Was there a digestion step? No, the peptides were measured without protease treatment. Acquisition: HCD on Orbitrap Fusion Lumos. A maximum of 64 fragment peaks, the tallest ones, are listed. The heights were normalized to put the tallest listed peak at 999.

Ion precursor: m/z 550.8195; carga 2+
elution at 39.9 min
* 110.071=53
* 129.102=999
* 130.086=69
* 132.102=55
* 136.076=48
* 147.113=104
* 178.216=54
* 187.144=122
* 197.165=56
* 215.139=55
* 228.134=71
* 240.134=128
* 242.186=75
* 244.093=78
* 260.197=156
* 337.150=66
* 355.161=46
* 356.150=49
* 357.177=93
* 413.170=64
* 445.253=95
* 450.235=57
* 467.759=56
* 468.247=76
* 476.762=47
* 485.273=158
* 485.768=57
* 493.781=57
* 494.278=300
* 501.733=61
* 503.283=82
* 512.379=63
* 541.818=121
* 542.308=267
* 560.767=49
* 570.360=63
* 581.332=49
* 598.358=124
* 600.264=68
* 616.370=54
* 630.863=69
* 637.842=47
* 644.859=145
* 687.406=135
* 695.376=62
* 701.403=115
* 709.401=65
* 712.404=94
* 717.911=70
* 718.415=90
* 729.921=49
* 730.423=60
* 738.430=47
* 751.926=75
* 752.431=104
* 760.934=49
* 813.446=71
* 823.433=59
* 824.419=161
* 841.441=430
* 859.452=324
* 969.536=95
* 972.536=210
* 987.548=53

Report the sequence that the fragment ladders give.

The 2+ precursor at m/z 550.8195 corresponds to a neutral mass of 1099.624 Da.

y fragments, read from the C-terminus, starting with one water and one proton (19.018):
y1 132.102: +113.084 = L/I
y2 260.197: +128.095 = K
y4 503.283: +243.086 = tentatively D + Q, or E + N, or G + W, order unknown
y5 616.370: +113.087 = L/I
y7 859.452: +243.082 = tentatively D + Q, or E + N, or G + W, order unknown
y8 972.536: +113.084 = L/I
Step from the last y ion to MH+: 128.10 = K

In the b series, reading runs from the N-terminus and begins at a proton (1.007):
b2 242.186: +241.179 = tentatively K + L/I, order unknown
b4 485.273: +243.087 = tentatively D + Q, or E + N, or G + W, order unknown
b5 598.358: +113.085 = L/I
b6 712.404: +114.046 = N
b7 841.441: +129.037 = E
b8 969.536: +128.095 = K
The last b ion falls 113.09 short of MH+ minus water, which corresponds to L/I

So far the sequence reads KL(243.087 Da)LNEKL, with masses in place of the unread parts. L is written for L/I.

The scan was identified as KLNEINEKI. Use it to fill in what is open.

The gap of 243.087 is NE, calculated 243.086.
Calculated mass 1099.624 Da; observed 1099.624 Da.

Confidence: 99%
Fragment assignments: 132.102 (y1) | 242.186 (b2) | 260.197 (y2) | 357.177 (int(LNE)) | 468.247 (b4-NH3) | 476.762 (b8-NH3^2+) | 485.273 (b4) | 503.283 (y4) | 541.818 (prec-H2O^2+) | 542.308 (prec-NH3^2+) | 570.360 (a5) | 581.332 (b5-NH3) | 598.358 (b5) | 616.370 (y5) | 695.376 (b6-NH3) | 712.404 (b6) | 813.446 (a7) | 823.433 (b7-H2O) | 824.419 (b7-NH3) | 841.441 (b7) | 859.452 (y7) | 969.536 (b8) | 972.536 (y8)